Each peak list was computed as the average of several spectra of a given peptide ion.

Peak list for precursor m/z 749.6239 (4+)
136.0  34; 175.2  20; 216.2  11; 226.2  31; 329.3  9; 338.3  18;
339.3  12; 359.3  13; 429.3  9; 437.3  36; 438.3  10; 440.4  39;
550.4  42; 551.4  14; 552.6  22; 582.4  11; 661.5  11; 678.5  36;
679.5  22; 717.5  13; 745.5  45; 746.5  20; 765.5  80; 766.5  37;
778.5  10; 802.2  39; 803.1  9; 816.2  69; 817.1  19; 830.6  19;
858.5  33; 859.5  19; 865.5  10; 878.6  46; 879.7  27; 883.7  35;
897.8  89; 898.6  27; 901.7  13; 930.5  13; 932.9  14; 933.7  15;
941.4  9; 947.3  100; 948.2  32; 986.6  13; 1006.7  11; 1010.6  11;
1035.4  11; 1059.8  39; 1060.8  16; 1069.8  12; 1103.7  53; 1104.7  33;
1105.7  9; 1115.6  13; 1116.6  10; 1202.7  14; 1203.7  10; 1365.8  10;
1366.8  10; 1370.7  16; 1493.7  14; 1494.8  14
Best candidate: YRDFYIAGESYAGHYVPQLSQIVYR
ID confidence: 0.99
Mods: none | Molecular formula: C140H199N35O39 | Theoretical neutral mass: 2994.4664 Da
Interpreted peaks:
136.0 → immonium Y
175.2 → y1
338.3 → y2
437.3 → y3
438.3 → y3 13C
550.4 → y4
551.4 → y4 13C
552.6 → y9 2+
582.4 → b4
661.5 → y5-NH3
678.5 → y5
717.5 → a5
745.5 → b5
746.5 → b5 13C
765.5 → y6
766.5 → y6 13C
816.2 → y14 2+ or b14 2+
858.5 → b6
859.5 → b6 13C
878.6 → y7
879.7 → y7 13C
897.8 → y15 2+ or b15 2+
941.4 → y16 2+ or b24 3+
947.3 → b16 2+
986.6 → b8
1006.7 → y8
1059.8 → b18 2+
1069.8 → y19 2+
1103.7 → y9
1104.7 → y9 13C
1115.6 → b9
1116.6 → b9 13C
1202.7 → y10 or b10
1365.8 → y11 or b11
1493.7 → b13
1494.8 → b13 13C

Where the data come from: This one is from Zea mays. The method of fragmentation was HCD. MS2 resolution: low (0.5 m/z tolerance).